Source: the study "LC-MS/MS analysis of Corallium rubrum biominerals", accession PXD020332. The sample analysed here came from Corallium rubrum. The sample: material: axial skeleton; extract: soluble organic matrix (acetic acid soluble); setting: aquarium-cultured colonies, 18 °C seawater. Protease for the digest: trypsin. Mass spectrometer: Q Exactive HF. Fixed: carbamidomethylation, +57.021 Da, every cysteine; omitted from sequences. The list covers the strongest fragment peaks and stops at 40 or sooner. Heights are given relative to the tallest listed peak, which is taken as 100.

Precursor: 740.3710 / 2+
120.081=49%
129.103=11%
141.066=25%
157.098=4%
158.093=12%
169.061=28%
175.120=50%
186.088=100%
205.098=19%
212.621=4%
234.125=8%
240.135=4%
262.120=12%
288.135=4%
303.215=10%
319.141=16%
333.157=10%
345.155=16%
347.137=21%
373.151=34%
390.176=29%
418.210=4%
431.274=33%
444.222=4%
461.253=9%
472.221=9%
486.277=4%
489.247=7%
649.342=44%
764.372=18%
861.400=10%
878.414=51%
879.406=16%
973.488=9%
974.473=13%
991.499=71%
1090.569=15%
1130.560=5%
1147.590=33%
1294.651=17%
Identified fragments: 120.08 immonium F, 129.10 int(GV-CO), 157.10 int(GV), 158.09 a2+, 169.06 b2-NH3+, 175.12 y1+, 186.09 b2+, 205.10 int(FG), 234.13 int(NF-CO), 262.12 int(NF), 303.22 y2+, 319.14 int(NFG), 333.16 b3+, 347.14 int(W(diox)Q), 373.15 b4-NH3+, 390.18 b4+, 418.21 int(NFGV), 431.27 y3+, 461.25 a5+, 472.22 b5-NH3+, 489.25 b5+, 649.34 y4+, 764.37 y5+, 878.41 y6+, 973.49 y7-H2O+, 974.47 y7-NH3+, 991.50 y7+, 1090.57 y8+, 1130.56 y9-NH3+, 1147.59 y9+, 1294.65 y10+
Putative IDs:
1. ANFGVLNDW(diox)QKR [90%]
Modifications: dioxidation on W9
Precursor error: +0.6 ppm
Bonds covered: 10 of 11
Source protein: Scleritin (I1VRM5)
Order not fixed by the main ion series: A1-N2